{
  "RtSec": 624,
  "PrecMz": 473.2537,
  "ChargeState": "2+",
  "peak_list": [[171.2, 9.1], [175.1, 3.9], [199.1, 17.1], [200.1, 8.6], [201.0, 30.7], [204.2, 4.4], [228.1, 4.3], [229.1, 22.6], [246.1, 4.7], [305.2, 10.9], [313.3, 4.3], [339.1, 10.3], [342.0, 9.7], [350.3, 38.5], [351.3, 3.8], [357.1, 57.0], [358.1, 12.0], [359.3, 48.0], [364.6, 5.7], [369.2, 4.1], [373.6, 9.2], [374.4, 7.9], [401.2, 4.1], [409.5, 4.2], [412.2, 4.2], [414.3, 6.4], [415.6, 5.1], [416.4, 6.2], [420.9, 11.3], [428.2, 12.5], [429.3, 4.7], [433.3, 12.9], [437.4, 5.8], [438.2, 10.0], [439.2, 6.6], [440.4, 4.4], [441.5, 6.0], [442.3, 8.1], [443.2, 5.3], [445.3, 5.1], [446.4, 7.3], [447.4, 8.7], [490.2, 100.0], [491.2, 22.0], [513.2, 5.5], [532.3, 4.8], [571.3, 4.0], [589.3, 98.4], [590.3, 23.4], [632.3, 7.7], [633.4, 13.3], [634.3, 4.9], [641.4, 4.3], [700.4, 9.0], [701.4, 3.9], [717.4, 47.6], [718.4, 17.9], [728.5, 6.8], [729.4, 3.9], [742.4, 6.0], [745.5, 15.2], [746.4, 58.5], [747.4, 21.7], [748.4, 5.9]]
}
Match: DLQVGQTGK [high, 99%]
PTMs: none | Chemical formula: C39H68N12O15 | Calculated mass: 944.4927 Da | Precursor error: +0.1 ppm | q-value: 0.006 | Stretches of unproven order: D1-L2, G8-K9
Ions assigned: 204.2 [y2 +GK], 305.2 [y3 +T], 433.3 [y4 +Q], 490.2 [y5 +G], 589.3 [y6 +V], 717.4 [y7 +Q], 359.3 [y7^2], 229.1 [b2 +DL], 357.1 [b3 +Q], 513.2 [b5 +VG], 641.4 [b6 +Q], 742.4 [b7 +T], 571.3 [y6-H2O], 339.1 [b3-H2O], 438.2 [b4-H2O], 201.0 [a2], 428.2 [a4], 358.1 [b3+i], 491.2 [y5+i], 590.3 [y6+i], 718.4 [y7+i]

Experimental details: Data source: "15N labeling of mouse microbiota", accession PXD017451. Recorded for this sample: organism: Mus musculus gut microbiota; material: stool; treatment: 15N-labelled diet; mixture: labelled sample plus unlabelled day 0 reference. The protein sample was treated with trypsin for digestion. These are CID spectra acquired on LTQ Orbitrap Elite. Expect fragment mass errors of up to 0.5 m/z.